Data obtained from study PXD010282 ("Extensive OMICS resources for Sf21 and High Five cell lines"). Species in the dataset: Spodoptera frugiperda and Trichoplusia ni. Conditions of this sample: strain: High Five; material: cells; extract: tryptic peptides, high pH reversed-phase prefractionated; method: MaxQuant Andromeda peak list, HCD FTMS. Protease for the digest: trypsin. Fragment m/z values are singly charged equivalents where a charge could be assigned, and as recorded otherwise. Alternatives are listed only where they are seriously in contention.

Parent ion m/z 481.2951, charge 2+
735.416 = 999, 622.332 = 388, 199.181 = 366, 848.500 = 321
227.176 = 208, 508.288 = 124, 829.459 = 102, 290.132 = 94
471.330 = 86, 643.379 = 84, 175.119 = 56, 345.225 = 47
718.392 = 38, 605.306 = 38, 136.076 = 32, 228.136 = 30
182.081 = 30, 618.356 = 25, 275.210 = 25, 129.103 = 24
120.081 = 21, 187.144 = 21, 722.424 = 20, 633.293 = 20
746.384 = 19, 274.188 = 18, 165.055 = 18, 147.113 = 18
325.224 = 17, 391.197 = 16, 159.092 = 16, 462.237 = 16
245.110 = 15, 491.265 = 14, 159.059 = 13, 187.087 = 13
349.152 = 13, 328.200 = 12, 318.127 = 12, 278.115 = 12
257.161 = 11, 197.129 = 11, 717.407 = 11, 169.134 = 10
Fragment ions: y1 +R 175.119 | y2 +V 274.188 | y3 +A 345.225 | y4 +Y 508.288 | y5 +N 622.332 | y6 +L 735.416 | y7 +L 848.500 | b2 +IL 227.176 | y2-NH3 257.161 | y3-NH3 328.200 | y4-NH3 491.265 | y5-NH3 605.306 | y6-NH3 718.392 | a2 199.181 | internal-LN 228.136 | internal-NY 278.115 | internal-NYA 349.152 | internal-LNY 391.197 | internal-LNYA 462.237 | Imm-Y 136.076
Match: ILLNYAVR (secure, 99%)
Mods: none; Elemental formula: C45H76N12O11; Calculated mass: 960.5757 Da; Error: -0.0 ppm; Intensity explained: 79%; Bonds covered: 7 of 7; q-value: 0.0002; Precursor neutral mass: 960.576 Da